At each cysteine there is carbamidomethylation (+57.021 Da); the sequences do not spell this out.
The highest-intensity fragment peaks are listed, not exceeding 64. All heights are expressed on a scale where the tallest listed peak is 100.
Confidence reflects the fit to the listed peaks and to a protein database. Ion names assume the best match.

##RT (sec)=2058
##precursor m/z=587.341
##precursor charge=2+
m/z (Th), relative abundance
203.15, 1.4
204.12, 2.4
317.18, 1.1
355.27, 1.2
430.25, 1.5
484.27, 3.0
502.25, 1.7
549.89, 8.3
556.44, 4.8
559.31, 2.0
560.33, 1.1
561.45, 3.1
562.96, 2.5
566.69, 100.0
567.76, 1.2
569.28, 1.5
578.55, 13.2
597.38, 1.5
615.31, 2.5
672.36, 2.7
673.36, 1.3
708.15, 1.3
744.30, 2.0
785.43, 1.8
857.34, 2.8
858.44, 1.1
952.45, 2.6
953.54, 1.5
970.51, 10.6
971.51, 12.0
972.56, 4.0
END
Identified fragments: 204.12 y2, 317.18 y3, 430.25 y4, 484.27 b5-H2O, 502.25 b5, 549.89 b10^2, 559.31 y5, 578.55 prec-H2O^2, 615.31 b6, 672.36 y6, 673.36 y6 M+1, 744.30 b7, 857.34 b8, 858.44 b8 M+1, 952.45 b9-H2O, 970.51 b9, 971.51 y9, 972.56 y9 M+1
Plausible peptides:
1) TTGELLEILKG (very high, 99%)
Molecular formula: C52H92N12O18 | Monoisotopic mass: 1172.6653 Da | Share of listed intensity explained: 38% | Stretches of unproven order: G3-L5

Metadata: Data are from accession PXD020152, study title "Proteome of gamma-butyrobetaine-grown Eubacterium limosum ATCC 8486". Organism of origin: Eubacterium limosum. Cells lysed (RIPA, urea/thiourea), TCA precipitated, reduced, alkylated, trypsin digested; online 2D LC (high-pH C18 in 8 fractions, then low-pH C18) on Orbitrap Fusion, data-dependent MS/MS. The sample: strain: ATCC 8486; genome: CP019962.1; material: cells; treatment: gamma-butyrobetaine as growth substrate; dose: 50 mM; medium: defined anaerobic low salt medium. Proteolysis was carried out with trypsin. The experiment used Orbitrap Fusion as its mass spectrometer. Low-resolution MS/MS; allow 0.5 m/z on fragment masses.